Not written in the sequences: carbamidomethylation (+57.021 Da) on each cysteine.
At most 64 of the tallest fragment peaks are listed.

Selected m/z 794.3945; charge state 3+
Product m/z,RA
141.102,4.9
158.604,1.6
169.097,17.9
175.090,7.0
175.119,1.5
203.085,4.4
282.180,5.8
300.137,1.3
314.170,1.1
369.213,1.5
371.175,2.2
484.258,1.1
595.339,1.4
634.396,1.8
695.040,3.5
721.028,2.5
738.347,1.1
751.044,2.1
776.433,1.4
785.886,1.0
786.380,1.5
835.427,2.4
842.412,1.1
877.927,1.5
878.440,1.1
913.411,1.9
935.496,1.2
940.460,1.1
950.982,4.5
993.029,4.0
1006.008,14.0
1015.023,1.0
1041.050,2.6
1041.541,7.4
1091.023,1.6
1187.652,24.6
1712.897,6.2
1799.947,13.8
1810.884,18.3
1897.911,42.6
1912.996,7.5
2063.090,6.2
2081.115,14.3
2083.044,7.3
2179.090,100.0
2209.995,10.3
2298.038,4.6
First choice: MAPALSGANLTS(+79.97)PRVPLSAYER
Certainty: 75%
Close rivals: MAPALSGANLT(+79.97)SPRVPLSAYER (confidence 5%); MAPALS(+79.97)GANLTSPRVPLSAYER (confidence 5%)
These differ only in where the modification sits.
Marked peaks (best match): internal-AP-CO (141.102), internal-AP (169.097), a(2) (175.090), y(1) (175.119), b(2) (203.085), internal-PAL (282.180), b(3) (300.137), internal-PALS (369.213), b(4) (371.175), b(5) (484.258), y(7) (835.427), y(17)-H2O 2+ (940.460), y(18) 2+ (1006.008), y(20)-H3PO4 2+ (1041.050), y(10) (1187.652), y(16)-H3PO4 (1712.897), y(17)-H3PO4 (1799.947), y(16) (1810.884), y(17) (1897.911), y(20)-H3PO4 (2081.115), y(20) (2179.090)

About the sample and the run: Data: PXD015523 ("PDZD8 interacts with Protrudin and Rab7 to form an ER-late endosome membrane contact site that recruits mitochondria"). Sample organism: Homo sapiens. The sample: strain: HCT116; material: cells; treatment: DSP crosslinking; extract: immunoprecipitation, on-bead tryptic digest. Digestion: trypsin. MS used: Q Exactive Plus. Multiply charged fragments may be listed at their singly charged m/z, since the data were charge-deconvoluted.